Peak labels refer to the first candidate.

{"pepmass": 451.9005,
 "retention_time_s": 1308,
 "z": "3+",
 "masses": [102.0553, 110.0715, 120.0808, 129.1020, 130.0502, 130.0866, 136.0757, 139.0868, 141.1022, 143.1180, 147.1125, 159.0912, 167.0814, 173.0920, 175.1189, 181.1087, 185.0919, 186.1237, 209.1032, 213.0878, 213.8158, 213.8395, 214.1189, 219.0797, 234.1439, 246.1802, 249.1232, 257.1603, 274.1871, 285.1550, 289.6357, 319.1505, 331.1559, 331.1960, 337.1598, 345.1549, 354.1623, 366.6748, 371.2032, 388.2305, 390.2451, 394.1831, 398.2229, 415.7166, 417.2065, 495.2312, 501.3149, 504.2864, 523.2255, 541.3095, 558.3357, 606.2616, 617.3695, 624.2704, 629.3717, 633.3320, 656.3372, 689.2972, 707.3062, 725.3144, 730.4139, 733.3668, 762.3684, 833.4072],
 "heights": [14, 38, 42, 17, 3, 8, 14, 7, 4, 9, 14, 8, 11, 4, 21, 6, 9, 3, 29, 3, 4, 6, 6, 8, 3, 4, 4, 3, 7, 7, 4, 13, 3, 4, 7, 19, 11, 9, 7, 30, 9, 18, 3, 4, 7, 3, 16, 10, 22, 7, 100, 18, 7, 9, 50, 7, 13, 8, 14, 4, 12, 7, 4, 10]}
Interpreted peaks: 175.12 is y1 +R, 274.19 is y2 +V, 388.23 is y3 +N, 501.31 is y4 +I, 558.34 is y5 +G, 629.37 is y6 +A, 730.41 is y7 +T, 209.10 is b2 +HA, 337.16 is b3 +Q, 394.18 is b4 +G, 523.23 is b5 +E, 624.27 is b6 +T, 725.31 is b7 +T, 257.16 is y2-17, 371.20 is y3-17, 541.31 is y5-17, 319.15 is b3-18, 606.26 is b6-18, 707.31 is b7-18, 354.16 is b7-18(2+), 181.11 is a2, 495.23 is a5, 173.09 is int. TA, 186.12 is int. NV-28, 214.12 is int. NV, 285.16 is int. GIN, 102.06 is imm E, 110.07 is imm H
Candidate peptides:
1) HAQGETTAGINVR [confident, 99%]
Share of listed intensity explained: 61%; Cleavages seen: 11 of 12; Organism: Dreissena polymorpha
Probable second peptide in the scan: FEDMAEQDKSR, 3+, precursor 452.53. Ions: 390.25 is y3, 633.33 is y5, 762.37 is y6, 833.41 is y7

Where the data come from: The sample derives from Dreissena polymorpha. Cleavage enzyme: trypsin. Instrument used: Q Exactive.